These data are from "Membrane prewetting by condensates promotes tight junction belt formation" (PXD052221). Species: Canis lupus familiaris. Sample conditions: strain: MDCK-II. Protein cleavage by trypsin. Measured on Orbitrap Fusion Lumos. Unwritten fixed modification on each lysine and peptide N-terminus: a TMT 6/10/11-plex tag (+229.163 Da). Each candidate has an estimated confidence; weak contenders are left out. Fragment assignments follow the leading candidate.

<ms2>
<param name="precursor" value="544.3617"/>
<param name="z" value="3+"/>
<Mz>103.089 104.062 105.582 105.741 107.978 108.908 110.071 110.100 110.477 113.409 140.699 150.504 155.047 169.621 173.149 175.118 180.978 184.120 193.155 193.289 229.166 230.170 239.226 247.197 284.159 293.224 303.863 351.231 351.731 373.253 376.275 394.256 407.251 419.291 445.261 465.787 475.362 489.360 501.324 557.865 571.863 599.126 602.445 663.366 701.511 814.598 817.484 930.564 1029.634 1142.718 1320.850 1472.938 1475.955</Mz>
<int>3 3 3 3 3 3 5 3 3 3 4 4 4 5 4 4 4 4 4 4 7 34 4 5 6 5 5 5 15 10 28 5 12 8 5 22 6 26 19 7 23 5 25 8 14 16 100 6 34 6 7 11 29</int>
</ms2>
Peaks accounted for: intact tag at 230.170, b2^2 at 351.731, y1 at 376.275, b4^2 at 465.787, y2 at 489.360, b6^2 at 571.863, y3 at 602.445, y4 at 701.511, y5 at 814.598, b3 at 817.484, b4 at 930.564, b5 at 1029.634, b6 at 1142.718
Hits:
* KDDLVLLK (confidence 99%)
Modified residues: only the fixed ones
Mass error: -0.3 ppm
Explained intensity: 59%
Bond coverage: 6 of 7
From protein: Syntaxin-17 (STX17, A0A8P0TIF9)
Neutral mass: 1630.063 Da
Stretches of unproven order: K1-D2